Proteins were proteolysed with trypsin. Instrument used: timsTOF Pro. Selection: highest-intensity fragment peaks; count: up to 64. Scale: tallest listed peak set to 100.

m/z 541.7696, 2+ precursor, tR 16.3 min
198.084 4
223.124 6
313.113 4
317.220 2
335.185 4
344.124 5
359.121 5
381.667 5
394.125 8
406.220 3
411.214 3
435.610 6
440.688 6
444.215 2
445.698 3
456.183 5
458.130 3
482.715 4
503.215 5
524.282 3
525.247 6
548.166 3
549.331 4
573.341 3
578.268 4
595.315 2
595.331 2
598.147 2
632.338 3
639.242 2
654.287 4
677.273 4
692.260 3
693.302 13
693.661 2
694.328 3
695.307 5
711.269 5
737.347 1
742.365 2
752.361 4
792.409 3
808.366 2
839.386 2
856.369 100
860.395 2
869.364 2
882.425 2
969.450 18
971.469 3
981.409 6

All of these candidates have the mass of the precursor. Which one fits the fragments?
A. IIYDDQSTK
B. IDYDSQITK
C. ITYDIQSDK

Final answer: A, IIYDDQSTK. b and y ions matched in the spectrum: 4 for A, 1 for B and 1 for C.

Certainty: 0.98
Assigned peaks: 223.124 y4-H2O++ | 359.121 internal DDQ | 394.125 internal YDD | 578.268 y5 | 693.302 y6 | 856.369 y7 | 969.450 y8